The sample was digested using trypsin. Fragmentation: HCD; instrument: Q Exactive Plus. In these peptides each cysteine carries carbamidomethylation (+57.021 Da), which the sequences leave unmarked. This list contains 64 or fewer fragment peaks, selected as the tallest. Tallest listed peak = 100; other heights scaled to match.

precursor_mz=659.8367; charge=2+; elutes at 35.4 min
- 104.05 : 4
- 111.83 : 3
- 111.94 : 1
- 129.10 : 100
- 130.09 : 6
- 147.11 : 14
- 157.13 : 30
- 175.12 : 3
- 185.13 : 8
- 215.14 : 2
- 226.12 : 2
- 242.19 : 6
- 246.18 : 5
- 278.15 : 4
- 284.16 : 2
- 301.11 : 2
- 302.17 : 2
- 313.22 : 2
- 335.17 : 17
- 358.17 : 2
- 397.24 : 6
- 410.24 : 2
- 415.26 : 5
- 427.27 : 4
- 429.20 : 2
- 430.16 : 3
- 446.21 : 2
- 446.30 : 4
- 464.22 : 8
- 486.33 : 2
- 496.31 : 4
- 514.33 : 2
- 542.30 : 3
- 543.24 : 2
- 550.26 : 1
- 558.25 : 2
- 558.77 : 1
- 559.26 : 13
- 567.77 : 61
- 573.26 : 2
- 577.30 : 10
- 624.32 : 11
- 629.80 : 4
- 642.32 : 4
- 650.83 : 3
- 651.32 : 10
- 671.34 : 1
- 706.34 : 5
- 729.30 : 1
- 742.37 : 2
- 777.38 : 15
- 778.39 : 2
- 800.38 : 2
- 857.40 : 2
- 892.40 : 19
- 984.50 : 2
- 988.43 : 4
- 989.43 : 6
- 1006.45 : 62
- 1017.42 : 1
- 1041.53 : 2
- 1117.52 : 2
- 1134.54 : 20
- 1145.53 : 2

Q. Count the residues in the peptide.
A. Residues: 12.

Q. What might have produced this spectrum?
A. ALKNDAELEGMK
Probability correct: 0.99

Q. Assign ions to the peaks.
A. 104.05 imm M, 129.10 y1-H2O, 130.09 y1-NH3, 147.11 y1, 157.13 a2, 185.13 b2, 242.19 LK internal, 278.15 y2, 301.11 NDA internal, 313.22 b3, 335.17 y3, 358.17 KND internal, 410.24 b4-NH3, 427.27 b4, 446.21 y4-H2O, 464.22 y4, 542.30 b5, 558.77 y10-H2O²⁺, 559.26 y10-NH3²⁺, 567.77 y10²⁺, 577.30 y5, 624.32 y11²⁺, 650.83 precursor-H2O²⁺, 651.32 precursor-NH3²⁺, 706.34 y6, 742.37 b7, 777.38 y7, 892.40 y8, 984.50 b9, 988.43 y9-H2O, 989.43 y9-NH3, 1006.45 y9, 1117.52 y10-NH3, 1134.54 y10

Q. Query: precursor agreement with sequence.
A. The error is -0.8 ppm, given a calculated m/z of 659.8372.

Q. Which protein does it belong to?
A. Xaa-Pro aminopeptidase P (AXG93_2062s1410, A0A176VE79), residues 505 to 516; the same sequence is also encoded elsewhere (other genes: 1).

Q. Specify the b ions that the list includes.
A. b2, b3, b4, b5, b7 and b9.